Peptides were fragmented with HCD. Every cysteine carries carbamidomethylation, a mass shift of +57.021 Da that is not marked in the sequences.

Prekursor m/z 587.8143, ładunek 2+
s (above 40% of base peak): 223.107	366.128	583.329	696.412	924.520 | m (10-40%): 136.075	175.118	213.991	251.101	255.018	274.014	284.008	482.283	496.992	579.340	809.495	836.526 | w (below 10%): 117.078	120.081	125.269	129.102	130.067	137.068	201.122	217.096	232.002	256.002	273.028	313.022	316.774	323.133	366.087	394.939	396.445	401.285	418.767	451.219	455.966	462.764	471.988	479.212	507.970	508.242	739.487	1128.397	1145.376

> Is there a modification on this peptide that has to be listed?
No reportable modification.

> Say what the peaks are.
imm(Y) (136.075); y1 (175.118); a2 (223.107); b2 (251.101); b3 (366.128); a4 (451.219); y8²⁺ (462.764); b4 (479.212); y4 (482.283); y5 (583.329); y6 (696.412); y7 (809.495); y8 (924.520)

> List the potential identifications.
SYDILTGHIR - almost certain

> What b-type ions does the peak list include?
b2, b3 and b4.

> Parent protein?
FERM domain-containing protein 3 (FRMD3, A2A2Y4), residues 511 to 520.